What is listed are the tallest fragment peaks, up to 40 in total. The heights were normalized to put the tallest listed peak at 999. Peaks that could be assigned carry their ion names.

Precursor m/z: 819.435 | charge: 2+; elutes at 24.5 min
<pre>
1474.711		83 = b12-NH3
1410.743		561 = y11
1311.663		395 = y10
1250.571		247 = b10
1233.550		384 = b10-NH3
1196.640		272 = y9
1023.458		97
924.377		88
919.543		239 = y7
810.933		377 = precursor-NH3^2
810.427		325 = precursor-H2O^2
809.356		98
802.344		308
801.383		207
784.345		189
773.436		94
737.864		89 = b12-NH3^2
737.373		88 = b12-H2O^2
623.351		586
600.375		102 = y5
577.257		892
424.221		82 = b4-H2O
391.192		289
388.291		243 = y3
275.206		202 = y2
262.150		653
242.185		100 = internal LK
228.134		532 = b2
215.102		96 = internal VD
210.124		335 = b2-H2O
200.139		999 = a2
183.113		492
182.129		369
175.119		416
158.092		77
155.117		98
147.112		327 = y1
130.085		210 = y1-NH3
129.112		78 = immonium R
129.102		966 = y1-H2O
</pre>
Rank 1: QVVDNYYRPDLKK
Posterior probability: 0.99
Theoretical neutral mass: 1636.8573 Da
Cleavages seen: 8 of 12
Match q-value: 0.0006
Order taken from the database: Q1-V2, N5-Y6, Y7-R8, P9-D10

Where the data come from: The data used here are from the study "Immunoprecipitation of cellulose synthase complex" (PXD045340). Organism(s): Arabidopsis thaliana. Sample details: material: seedlings; genotype: expressing LTi6b-GFP; treatment: control bait LTi6b-GFP; time: 10 days old; extract: GFP-Trap immunoprecipitation, on-bead trypsin digest. Digestion of the proteins employed trypsin. Instrument used: Q Exactive. Fragmentation used: HCD.